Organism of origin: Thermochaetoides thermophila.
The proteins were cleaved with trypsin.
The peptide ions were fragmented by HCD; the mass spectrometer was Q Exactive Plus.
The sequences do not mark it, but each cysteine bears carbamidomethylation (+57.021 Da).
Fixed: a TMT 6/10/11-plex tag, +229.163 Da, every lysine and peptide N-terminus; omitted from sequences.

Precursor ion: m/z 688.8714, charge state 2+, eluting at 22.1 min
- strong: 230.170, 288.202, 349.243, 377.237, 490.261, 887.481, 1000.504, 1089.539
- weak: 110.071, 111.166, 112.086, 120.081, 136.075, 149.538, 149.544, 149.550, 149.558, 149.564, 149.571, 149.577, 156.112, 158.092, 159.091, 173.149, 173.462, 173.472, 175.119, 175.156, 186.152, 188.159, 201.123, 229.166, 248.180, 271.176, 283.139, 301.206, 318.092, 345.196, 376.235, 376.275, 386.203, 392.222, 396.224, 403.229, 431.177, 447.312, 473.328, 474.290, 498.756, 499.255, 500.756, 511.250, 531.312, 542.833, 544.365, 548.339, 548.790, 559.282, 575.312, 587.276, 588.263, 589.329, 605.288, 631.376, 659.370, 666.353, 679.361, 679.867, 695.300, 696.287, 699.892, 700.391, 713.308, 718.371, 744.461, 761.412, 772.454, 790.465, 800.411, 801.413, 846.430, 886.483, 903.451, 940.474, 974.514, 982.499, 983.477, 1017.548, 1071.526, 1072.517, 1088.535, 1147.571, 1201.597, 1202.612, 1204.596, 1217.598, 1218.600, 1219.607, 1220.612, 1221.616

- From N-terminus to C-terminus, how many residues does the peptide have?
  10 residues long.

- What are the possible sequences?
  FPGQLN(deam)SDLR
Confidence: 0.99
Next best: none close

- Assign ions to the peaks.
  112.086 is imm R-NH3; 120.081 is imm F; 158.092 is y1-NH3; 175.119 is y1; 230.170 is tag ion; 271.176 is y2-NH3; 283.139 is PGQ internal; 288.202 is y2; 318.092 is N(deam)SD internal; 349.243 is a1; 377.237 is b1; 386.203 is y3-NH3; 396.224 is PGQL internal; 403.229 is y3; 431.177 is LN(deam)SD internal; 474.290 is b2; 490.261 is y4; 500.756 is y9^2; 511.250 is PGQLN(deam) internal; 531.312 is b3; 587.276 is y5-H2O; 588.263 is y5-NH3; 605.288 is y5; 631.376 is a4; 659.370 is b4; 679.867 is p-H2O^2; 718.371 is y6; 744.461 is a5; 772.454 is b5; 846.430 is y7; 887.481 is b6; 903.451 is y8; 974.514 is b7; 982.499 is y9-H2O; 983.477 is y9-NH3; 1000.504 is y9; 1071.526 is b8-H2O; 1072.517 is b8-NH3; 1089.539 is b8

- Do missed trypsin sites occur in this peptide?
  None were missed.

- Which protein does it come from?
  Tubulin beta chain (CTHT_0041050, G0SA54, Chaetomium thermophilum), residues 242 to 251.

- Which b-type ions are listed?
  b1, b2, b3, b4, b5, b6, b7 and b8.

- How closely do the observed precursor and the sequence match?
  That is an error of -1.2 ppm, since the calculated m/z is 688.8722.